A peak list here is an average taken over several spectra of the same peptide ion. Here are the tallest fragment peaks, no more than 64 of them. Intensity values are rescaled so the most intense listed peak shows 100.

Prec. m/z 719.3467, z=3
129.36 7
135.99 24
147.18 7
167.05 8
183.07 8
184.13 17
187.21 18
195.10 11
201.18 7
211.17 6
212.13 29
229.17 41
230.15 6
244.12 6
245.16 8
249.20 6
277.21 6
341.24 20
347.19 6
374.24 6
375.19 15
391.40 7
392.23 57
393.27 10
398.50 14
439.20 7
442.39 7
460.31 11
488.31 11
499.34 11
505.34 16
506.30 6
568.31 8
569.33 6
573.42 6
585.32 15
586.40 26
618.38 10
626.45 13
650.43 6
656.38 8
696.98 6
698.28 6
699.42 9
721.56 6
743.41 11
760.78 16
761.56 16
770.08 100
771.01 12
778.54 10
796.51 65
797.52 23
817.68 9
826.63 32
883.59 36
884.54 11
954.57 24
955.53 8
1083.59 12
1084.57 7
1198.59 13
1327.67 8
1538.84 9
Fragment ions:
147.18  y1 +K
341.24  y3 +GH
499.34  y5 +TG
586.40  y6 +S
699.42  y7 +L
796.51  y8 +P
883.59  y9 +S
442.39  y9 2+
954.57  y10 +A
1083.59  y11 +E
1198.59  y12 +D
1327.67  y13 +E
721.56  y14 2+ +N
1538.84  y15 +P
770.08  y15 2+
826.63  y16 2+ +L
229.17  b2 +NN
392.23  b3 +Y
505.34  b4 +L
618.38  b5 +L
568.31  y6-H2O
778.54  y8-H2O
817.68  y16-H2O 2+
211.17  b2-H2O
212.13  b2-NH3
374.24  b3-H2O
375.19  b3-NH3
488.31  b4-NH3
201.18  a2
393.27  b3 iso1
506.30  b4 iso1
797.52  y8 iso1
884.54  y9 iso1
955.53  y10 iso1
1084.57  y11 iso1
Rank 1: NNYLLPNEDEASPLSTGGHK
Estimated confidence: 0.99
Elemental formula: C92H142N26O34; Theoretical neutral mass: 2155.0182 Da; Matched intensity: 70%; Bonds covered: 16 of 19; Order taken from the database: T16-G17, G18-H19

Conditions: Species: Zea mays. Dissociation method: HCD. The fragment scans are low resolution (about ±0.5 m/z).